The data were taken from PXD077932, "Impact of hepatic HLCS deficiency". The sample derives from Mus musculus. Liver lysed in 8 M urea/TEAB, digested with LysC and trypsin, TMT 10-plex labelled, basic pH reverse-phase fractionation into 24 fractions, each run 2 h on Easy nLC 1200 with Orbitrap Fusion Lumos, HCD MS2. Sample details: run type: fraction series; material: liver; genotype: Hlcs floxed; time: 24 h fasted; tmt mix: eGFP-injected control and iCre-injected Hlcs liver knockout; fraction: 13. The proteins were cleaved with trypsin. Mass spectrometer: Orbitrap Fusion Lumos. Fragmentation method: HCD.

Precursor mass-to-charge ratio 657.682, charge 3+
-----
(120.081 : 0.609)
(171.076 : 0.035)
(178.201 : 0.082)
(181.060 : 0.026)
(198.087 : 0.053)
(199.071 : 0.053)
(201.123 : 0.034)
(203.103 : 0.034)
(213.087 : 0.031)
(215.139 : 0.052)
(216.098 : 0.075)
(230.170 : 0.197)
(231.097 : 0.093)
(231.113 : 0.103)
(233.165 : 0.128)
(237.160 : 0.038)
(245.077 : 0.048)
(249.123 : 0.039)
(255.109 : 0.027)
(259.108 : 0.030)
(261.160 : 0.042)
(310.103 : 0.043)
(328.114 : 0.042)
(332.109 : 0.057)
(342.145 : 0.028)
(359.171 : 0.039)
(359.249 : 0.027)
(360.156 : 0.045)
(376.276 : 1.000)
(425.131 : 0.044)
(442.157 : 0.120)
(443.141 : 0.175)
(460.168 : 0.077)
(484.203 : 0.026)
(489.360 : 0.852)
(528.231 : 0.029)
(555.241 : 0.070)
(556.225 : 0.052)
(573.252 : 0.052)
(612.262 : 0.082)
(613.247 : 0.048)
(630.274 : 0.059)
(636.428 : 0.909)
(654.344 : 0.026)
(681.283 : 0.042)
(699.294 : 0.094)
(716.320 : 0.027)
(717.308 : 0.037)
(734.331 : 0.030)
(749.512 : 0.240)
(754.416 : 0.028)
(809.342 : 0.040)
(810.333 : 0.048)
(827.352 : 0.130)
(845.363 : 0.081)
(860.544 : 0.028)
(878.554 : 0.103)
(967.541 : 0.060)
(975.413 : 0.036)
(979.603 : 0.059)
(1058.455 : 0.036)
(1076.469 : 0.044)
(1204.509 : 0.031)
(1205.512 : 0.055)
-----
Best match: QSEDLGSQFTEIFIK[TMT6plex], probability 0.99
PTMs: a TMT 6/10/11-plex tag on K15
Share of listed intensity explained: 85%
From protein: General vesicular transport factor p115 (Uso1, Q9Z1Z0)
Measured neutral mass: 1970.024 Da
Assignments: imm F at 120.081 | b2-H2O at 198.087 | b2-NH3 at 199.071 | int(TE-CO) at 203.103 | int(TE-H2O) at 213.087 | b2 at 216.098 | whole tag at 230.170 | int(TE) at 231.097 | int(FT-H2O) at 231.113 | int(IF-CO) at 233.165 | int(ED) at 245.077 | int(FT) at 249.123 | int(IF) at 261.160 | b3-NH3 at 328.114 | int(SED) at 332.109 | y1-NH3 at 359.249 | y1 at 376.276 | b4-H2O at 442.157 | b4-NH3 at 443.141 | b4 at 460.168 | y2 at 489.360 | b5-H2O at 555.241 | b5-NH3 at 556.225 | b5 at 573.252 | b6-H2O at 612.262 | b6-NH3 at 613.247 | b6 at 630.274 | y3 at 636.428 | b7-H2O at 699.294 | b7 at 717.308 | y4 at 749.512 | b8-H2O at 827.352 | b8 at 845.363 | y5-H2O at 860.544 | y5 at 878.554 | b9-NH3 at 975.413 | y6 at 979.603 | b11-H2O at 1204.509